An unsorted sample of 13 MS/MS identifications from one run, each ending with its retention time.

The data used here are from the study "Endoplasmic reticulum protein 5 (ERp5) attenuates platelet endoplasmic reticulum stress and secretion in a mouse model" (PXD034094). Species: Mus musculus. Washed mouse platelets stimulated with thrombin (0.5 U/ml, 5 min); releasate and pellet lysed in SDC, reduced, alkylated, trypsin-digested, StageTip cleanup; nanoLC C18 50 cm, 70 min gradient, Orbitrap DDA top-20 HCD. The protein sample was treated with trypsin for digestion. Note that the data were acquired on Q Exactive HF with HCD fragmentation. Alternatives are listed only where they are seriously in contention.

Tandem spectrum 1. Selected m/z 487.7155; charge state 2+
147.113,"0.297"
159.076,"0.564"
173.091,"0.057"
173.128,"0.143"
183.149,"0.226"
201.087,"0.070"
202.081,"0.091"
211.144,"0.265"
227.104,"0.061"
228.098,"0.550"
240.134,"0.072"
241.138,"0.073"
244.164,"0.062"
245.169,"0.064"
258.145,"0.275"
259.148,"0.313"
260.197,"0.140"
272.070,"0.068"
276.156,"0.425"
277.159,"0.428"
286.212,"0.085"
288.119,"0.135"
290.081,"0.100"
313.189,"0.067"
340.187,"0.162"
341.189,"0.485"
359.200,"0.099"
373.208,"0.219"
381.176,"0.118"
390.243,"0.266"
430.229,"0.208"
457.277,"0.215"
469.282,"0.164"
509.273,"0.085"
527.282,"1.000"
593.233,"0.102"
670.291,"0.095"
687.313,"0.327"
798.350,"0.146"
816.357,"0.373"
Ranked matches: {"SAEC(cam)PGPEK": "99%"}
Fragment assignments: 147.113: y1, 159.076: b2, 173.091: internal-AE-CO, 201.087: internal-AE, 227.104: internal-PE, 258.145: y2-H2O, 272.070: internal-EC(cam)-H2O, 276.156: y2, 288.119: b3, 290.081: internal-EC(cam), 373.208: y3, 381.176: internal-PGPE, 430.229: y4, 509.273: y5-H2O, 527.282: y5, 670.291: y6-NH3, 687.313: y6, 798.350: y7-H2O, 816.357: y7
Recorded at 14.2 min

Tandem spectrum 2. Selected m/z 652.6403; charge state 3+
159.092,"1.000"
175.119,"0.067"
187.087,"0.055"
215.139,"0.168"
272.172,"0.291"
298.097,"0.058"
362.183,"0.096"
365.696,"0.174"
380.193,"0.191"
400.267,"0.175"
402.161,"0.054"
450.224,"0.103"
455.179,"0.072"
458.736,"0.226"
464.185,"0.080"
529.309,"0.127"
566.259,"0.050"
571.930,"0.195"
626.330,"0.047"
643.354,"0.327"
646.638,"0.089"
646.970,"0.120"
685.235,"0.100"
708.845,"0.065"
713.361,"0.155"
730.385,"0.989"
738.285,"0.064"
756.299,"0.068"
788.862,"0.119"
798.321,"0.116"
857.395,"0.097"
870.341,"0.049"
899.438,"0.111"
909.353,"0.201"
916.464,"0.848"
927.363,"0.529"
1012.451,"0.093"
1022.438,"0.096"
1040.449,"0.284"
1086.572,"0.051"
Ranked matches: {"EIHC(cam)SENGLWSNEKPR": "99%"}
Fragment assignments: 159.092: W immonium, 175.119: y1, 215.139: a2, 272.172: y2, 298.097: internal-HC(cam), 362.183: b3-H2O, 365.696: y6(2+), 380.193: b3, 400.267: y3, 450.224: y7-NH3(2+), 455.179: b8-H2O(2+), 458.736: y7(2+), 464.185: b8(2+), 529.309: y4, 571.930: y14(3+), 626.330: y5-NH3, 643.354: y5, 646.638: p-H2O(3+), 646.970: p-NH3(3+), 708.845: y12(2+), 713.361: y6-NH3, 730.385: y6, 738.285: b6-H2O, 756.299: b6, 788.862: y13(2+), 857.395: y14(2+), 870.341: b7, 899.438: y7-NH3, 909.353: b8-H2O, 916.464: y7, 927.363: b8, 1012.451: a9, 1022.438: b9-H2O, 1040.449: b9, 1086.572: y9
Recorded at 36.3 min

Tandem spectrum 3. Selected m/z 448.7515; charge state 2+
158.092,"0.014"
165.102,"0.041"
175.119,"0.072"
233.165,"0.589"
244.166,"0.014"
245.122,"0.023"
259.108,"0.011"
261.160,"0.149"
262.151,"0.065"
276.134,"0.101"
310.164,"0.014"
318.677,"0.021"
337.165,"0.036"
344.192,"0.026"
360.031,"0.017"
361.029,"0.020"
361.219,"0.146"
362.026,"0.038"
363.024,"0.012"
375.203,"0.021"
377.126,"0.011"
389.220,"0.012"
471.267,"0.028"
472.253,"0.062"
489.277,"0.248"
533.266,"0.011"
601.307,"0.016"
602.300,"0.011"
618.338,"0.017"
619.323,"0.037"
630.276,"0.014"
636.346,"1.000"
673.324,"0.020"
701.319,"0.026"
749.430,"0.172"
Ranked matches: {"FLFQVSR": "99%"}
Fragment assignments: 158.092: y1-NH3, 175.119: y1, 233.165: a2, 245.122: y2-NH3, 261.160: b2, 262.151: y2, 276.134: internal-FQ, 310.164: y5-NH3(2+), 318.677: y5(2+), 344.192: y3-NH3, 361.219: y3, 375.203: internal-FQV, 389.220: internal-LFQ, 471.267: y4-H2O, 472.253: y4-NH3, 489.277: y4, 619.323: y5-NH3, 636.346: y5, 749.430: y6
Recorded at 53.2 min

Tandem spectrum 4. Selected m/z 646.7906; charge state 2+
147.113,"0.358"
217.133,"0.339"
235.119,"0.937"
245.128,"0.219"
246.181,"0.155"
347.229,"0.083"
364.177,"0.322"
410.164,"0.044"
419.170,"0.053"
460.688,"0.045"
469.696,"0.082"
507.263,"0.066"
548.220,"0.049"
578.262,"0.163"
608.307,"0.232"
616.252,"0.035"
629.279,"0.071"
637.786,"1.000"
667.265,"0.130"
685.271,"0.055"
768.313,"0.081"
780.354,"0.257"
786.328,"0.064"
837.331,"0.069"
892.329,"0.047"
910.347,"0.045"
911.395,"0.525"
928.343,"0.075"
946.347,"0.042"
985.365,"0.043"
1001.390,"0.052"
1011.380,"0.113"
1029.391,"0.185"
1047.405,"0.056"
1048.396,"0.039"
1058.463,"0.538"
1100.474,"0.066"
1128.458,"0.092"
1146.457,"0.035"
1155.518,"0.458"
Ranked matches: {"HPFMGDTC(cam)TVK": "99%"}
Fragment assignments: 147.113: y1, 217.133: internal-PF-CO, 235.119: b2, 245.128: internal-PF, 246.181: y2, 347.229: y3, 364.177: b3-H2O, 507.263: y4, 548.220: internal-PFMGD, 578.262: y10(2+), 608.307: y5, 637.786: p-H2O(2+), 667.265: b6-H2O, 685.271: b6, 768.313: b7-H2O, 780.354: y7, 786.328: b7, 911.395: y8, 928.343: b8-H2O, 946.347: b8, 1029.391: b9-H2O, 1047.405: b9, 1058.463: y9, 1128.458: b10-H2O, 1155.518: y10
Recorded at 33.6 min

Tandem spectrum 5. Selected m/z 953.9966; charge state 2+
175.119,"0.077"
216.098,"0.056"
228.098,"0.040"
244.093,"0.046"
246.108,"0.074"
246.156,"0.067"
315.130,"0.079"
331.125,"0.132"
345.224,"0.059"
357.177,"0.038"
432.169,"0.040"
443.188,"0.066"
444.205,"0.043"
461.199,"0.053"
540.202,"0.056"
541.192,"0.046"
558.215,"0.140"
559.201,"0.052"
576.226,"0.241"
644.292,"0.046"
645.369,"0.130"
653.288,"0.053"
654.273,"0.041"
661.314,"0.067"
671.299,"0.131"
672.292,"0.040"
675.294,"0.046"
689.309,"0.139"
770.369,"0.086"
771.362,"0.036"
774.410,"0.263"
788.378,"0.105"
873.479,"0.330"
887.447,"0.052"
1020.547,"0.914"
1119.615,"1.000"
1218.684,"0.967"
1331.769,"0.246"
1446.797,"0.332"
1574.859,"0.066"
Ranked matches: {"SGTSQDIVVFVENSVVAR": "99%"}
Fragment assignments: 175.119: y1, 216.098: internal-SQ, 228.098: b3-H2O, 244.093: internal-QD, 246.108: b3, 246.156: y2, 315.130: b4-H2O, 331.125: internal-SQD, 345.224: y3, 357.177: internal-QDI, 432.169: internal-TSQD, 443.188: b5-H2O, 461.199: b5, 558.215: b6-H2O, 559.201: b6-NH3, 576.226: b6, 645.369: y6, 661.314: a7, 671.299: b7-H2O, 689.309: b7, 770.369: b8-H2O, 774.410: y7, 788.378: b8, 873.479: y8, 887.447: b9, 1020.547: y9, 1119.615: y10, 1218.684: y11, 1331.769: y12, 1446.797: y13, 1574.859: y14
Recorded at 63.0 min

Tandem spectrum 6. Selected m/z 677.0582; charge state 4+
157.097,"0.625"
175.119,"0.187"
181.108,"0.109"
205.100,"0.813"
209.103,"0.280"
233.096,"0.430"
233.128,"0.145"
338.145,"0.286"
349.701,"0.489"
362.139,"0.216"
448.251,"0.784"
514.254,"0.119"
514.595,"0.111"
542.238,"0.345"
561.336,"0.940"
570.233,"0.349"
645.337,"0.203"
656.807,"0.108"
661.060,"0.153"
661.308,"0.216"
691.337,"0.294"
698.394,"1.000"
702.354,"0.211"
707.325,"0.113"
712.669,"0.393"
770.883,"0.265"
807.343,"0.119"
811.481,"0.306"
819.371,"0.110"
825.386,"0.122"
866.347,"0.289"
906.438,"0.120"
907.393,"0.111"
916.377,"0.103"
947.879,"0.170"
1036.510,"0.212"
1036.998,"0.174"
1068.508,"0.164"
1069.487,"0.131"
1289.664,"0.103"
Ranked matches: {"TMEAHPYSTM(ox)HNSNNYLHLSVSR": "99%"}
Fragment assignments: 175.119: y1, 181.108: internal-AH-CO, 205.100: a2, 209.103: internal-AH, 233.096: b2, 338.145: internal-EAH, 349.701: y6(2+), 362.139: b3, 448.251: y4, 514.254: y13(3+), 542.238: a5, 561.336: y5, 570.233: b5, 645.337: y11(2+), 661.060: p-CH4SO(4+), 661.308: p-CH4SO(4+) isotope, 698.394: y6, 702.354: y12(2+), 712.669: y18(3+), 770.883: y13(2+), 811.481: y7, 866.347: b15(2+), 947.879: b16(2+), 1068.508: y18(2+), 1289.664: y11
Recorded at 41.5 min

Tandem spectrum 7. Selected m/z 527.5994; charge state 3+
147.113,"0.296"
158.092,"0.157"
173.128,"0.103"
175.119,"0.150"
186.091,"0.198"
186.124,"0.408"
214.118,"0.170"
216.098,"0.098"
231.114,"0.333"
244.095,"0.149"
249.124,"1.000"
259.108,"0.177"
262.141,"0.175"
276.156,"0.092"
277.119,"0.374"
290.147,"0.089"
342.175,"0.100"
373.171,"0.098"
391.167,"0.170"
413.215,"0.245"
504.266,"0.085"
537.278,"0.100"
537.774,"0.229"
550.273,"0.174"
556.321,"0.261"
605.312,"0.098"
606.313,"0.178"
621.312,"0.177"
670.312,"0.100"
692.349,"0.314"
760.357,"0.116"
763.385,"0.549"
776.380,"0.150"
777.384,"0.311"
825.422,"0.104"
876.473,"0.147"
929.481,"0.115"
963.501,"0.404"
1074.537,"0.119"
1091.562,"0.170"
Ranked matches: {"FENVQSLAAAHHEK": "99%"}
Fragment assignments: 147.113: y1, 186.124: internal-NV-CO, 214.118: internal-NV, 216.098: internal-QS, 244.095: internal-EN, 249.124: a2, 259.108: b2-H2O, 276.156: y2, 277.119: b2, 342.175: internal-NVQ, 391.167: b3, 413.215: y3, 537.278: y10-H2O(2+), 537.774: y10-NH3(2+), 550.273: y4, 621.312: y5, 692.349: y6, 763.385: y7, 876.473: y8, 963.501: y9, 1074.537: y10-NH3, 1091.562: y10
Recorded at 35.4 min

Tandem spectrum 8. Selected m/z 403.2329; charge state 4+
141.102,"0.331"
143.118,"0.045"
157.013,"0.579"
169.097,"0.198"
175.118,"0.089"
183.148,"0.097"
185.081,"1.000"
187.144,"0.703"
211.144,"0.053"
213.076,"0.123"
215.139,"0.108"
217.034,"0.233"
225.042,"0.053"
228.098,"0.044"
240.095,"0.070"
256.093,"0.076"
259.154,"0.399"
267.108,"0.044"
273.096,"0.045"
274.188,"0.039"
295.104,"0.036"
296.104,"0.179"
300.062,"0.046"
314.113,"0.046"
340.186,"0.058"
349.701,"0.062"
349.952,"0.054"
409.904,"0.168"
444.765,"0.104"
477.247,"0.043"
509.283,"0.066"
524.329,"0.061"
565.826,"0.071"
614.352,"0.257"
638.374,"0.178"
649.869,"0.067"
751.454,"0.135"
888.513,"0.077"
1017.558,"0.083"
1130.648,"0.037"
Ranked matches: {"TLPAPLEHINLHVR": "99%"}
Fragment assignments: 175.118: y1, 187.144: a2, 215.139: b2, 274.188: y2, 340.186: internal-PLE, 349.701: y12(4+), 349.952: y12(4+) isotope, 409.904: y10(3+), 444.765: y7(2+), 477.247: internal-PLEH, 509.283: y8(2+), 524.329: y4, 565.826: y9(2+), 614.352: y10(2+), 638.374: y5, 649.869: y11(2+), 751.454: y6, 888.513: y7, 1017.558: y8, 1130.648: y9
Recorded at 54.2 min

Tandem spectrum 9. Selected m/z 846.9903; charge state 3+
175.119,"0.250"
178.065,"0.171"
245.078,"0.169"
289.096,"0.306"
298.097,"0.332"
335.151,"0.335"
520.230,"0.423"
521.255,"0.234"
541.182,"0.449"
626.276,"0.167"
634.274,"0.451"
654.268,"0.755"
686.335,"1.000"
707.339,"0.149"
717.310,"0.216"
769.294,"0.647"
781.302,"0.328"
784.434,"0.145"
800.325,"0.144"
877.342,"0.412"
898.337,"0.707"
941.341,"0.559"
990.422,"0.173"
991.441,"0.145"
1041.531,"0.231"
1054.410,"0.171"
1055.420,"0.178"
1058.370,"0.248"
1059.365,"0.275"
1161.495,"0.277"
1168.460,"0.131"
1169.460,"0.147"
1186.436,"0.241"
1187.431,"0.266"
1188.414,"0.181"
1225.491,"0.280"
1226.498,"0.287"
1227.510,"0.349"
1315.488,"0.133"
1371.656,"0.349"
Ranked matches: {"HC(cam)QDIDEC(cam)QQGNLC(cam)M(ox)NGQC(cam)R": "99%"}
Fragment assignments: 175.119: y1, 245.078: internal-DE, 289.096: internal-C(cam)Q, 298.097: b2, 335.151: y2, 520.230: y4, 541.182: b4, 626.276: a5, 634.274: y5, 654.268: b5, 717.310: y6-CH4SO, 769.294: b6, 781.302: y6, 877.342: y7-CH4SO, 898.337: b7, 941.341: y7, 990.422: y8-CH4SO, 1058.370: b8, 1059.365: b8 isotope, 1161.495: y10-CH4SO, 1168.460: y9, 1169.460: y9 isotope, 1186.436: b9, 1187.431: b9 isotope, 1225.491: y10, 1226.498: y10 isotope, 1227.510: y10 2nd isotope
Recorded at 31.6 min

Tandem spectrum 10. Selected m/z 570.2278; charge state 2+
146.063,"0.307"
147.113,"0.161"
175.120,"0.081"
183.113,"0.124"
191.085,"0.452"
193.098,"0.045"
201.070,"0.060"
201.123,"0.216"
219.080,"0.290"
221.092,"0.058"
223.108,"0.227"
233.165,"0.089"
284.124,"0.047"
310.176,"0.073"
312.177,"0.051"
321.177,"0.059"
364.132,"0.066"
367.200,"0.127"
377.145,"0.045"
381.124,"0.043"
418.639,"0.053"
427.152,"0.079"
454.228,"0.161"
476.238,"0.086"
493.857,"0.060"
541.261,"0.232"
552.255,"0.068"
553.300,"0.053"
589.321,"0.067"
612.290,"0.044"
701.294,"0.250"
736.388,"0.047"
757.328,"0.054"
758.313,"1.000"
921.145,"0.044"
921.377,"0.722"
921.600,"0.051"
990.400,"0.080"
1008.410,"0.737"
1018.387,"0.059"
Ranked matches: {"MSYGC(cam)SSGYK": "99%"}
Fragment assignments: 147.113: y1, 191.085: a2, 193.098: internal-YG-CO, 201.070: b2-H2O, 219.080: b2, 221.092: internal-YG, 310.176: y2, 364.132: b3-H2O, 367.200: y3, 381.124: internal-YGC(cam), 454.228: y4, 541.261: y5, 701.294: y6, 758.313: y7, 921.377: y8, 990.400: y9-H2O, 1008.410: y9
Recorded at 29.7 min

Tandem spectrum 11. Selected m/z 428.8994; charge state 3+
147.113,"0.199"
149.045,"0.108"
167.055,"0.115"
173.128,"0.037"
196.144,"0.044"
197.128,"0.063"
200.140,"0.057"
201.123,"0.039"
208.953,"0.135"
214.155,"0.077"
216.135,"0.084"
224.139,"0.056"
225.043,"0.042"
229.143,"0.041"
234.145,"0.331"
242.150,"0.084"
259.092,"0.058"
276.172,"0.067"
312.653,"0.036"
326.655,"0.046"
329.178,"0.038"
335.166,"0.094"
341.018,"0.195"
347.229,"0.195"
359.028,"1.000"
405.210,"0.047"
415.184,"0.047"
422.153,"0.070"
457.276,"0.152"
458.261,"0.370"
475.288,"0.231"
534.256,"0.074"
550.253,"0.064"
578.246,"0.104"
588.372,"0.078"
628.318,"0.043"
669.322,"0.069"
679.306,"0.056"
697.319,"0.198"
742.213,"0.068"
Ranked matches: {"FKEEYIQLSK": "99%"}
Fragment assignments: 147.113: y1, 173.128: internal-LS-CO, 201.123: internal-LS, 214.155: internal-IQ-CO, 216.135: y2-H2O, 229.143: y4-H2O(2+), 234.145: y2, 242.150: internal-IQ, 259.092: internal-EE, 276.172: b2, 347.229: y3, 405.210: b3, 422.153: internal-EEY, 457.276: y4-H2O, 458.261: y4-NH3, 475.288: y4, 534.256: b4, 550.253: internal-KEEY, 588.372: y5, 669.322: a5, 679.306: b5-H2O, 697.319: b5
Recorded at 43.0 min

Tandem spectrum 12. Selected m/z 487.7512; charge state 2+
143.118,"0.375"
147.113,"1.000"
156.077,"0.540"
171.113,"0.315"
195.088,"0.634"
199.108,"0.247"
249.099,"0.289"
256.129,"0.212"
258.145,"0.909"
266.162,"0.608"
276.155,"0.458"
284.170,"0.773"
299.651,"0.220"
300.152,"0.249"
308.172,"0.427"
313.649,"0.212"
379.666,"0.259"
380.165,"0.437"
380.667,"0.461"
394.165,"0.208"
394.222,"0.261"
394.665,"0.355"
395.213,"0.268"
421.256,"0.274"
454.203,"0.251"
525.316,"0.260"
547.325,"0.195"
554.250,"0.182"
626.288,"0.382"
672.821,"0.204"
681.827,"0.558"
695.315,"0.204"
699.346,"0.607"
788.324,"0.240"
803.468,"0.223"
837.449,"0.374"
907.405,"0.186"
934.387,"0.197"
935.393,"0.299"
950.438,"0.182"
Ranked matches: {"HGILYDEK": "99%"}
Fragment assignments: 147.113: y1, 195.088: b2, 258.145: y2-H2O, 276.155: y2, 308.172: b3, 421.256: b4, 554.250: y4, 699.346: b6
Recorded at 30.4 min

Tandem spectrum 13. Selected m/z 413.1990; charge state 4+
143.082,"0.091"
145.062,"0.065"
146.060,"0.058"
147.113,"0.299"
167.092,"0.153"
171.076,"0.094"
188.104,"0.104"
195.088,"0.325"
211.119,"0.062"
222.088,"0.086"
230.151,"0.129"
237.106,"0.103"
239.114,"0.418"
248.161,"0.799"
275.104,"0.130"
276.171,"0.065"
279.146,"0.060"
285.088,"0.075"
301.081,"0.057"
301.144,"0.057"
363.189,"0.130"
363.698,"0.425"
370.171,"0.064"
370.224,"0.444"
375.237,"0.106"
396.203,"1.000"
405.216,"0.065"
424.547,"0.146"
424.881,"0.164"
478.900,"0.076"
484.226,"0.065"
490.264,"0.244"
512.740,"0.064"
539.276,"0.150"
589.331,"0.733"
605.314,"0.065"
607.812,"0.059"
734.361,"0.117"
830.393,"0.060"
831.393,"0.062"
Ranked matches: {"NTYGHGSAKEEIDTK": "99%"}
Fragment assignments: 147.113: y1, 188.104: a2, 230.151: y2-H2O, 248.161: y2, 363.189: y3, 424.547: y12(3+), 424.881: y12(3+) isotope, 478.900: y13(3+), 539.276: y10(2+), 605.314: y5, 607.812: y11(2+), 734.361: y6
Recorded at 23.0 min